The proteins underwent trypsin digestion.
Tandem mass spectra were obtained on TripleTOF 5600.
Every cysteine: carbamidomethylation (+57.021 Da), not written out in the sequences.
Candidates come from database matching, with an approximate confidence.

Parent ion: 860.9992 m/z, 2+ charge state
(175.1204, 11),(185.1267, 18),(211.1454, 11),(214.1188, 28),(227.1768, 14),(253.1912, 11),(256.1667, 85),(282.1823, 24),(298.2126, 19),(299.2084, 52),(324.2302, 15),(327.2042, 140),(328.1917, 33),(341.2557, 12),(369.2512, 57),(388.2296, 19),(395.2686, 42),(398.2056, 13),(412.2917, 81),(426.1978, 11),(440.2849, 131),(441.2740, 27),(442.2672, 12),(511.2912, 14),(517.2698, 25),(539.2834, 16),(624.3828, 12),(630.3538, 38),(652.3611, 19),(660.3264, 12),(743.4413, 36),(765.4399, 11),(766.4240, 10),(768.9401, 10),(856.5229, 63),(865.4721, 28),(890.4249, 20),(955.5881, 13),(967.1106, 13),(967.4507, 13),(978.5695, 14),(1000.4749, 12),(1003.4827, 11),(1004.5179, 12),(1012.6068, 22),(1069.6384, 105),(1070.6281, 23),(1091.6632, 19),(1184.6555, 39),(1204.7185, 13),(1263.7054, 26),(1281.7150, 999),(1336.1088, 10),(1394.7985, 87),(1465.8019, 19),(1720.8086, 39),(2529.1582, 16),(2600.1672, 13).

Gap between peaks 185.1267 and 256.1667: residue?
gap=71.0400; residue=alanine (A); residue mass=71.0371

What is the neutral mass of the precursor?
1719.984 Da, calculated as (m/z − 1.00728) × 2.

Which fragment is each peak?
{"y12": 1281.7150, "b4": 327.2042, "b5": 440.2849, "y10": 1069.6384, "y13": 1394.7985, "b3": 256.1667, "a5": 412.2917, "y7": 856.5229, "a4": 299.2084, "y11": 1184.6555, "y5": 630.3538, "y6": 743.4413, "b10": 865.4721, "int(NV)": 214.1188, "y12-H2O": 1263.7054, "y4": 517.2698, "int(ALP)": 282.1823, "y9": 1012.6068, "b12": 1091.6632, "b7": 652.3611, "y3": 388.2296, "b2": 185.1267, "int(PDGGVL)": 539.2834, "int(LL)": 227.1768, "b11": 978.5695, "y8": 955.5881, "b13": 1204.7185, "int(PDGGV)": 426.1978, "y1": 175.1204, "int(LP)": 211.1454, "b9": 766.4240, "y15^2+": 768.9401}

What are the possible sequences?
1. LAAALPDGGVLLLENVR: 99%

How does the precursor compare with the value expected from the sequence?
The calculated m/z comes out at 861.0014, for an error of -2.6 ppm.

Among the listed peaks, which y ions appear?
y1, y3, y4, y5, y6, y7, y8, y9, y10, y11, y12, y13 and y15.

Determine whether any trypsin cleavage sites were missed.
There are none.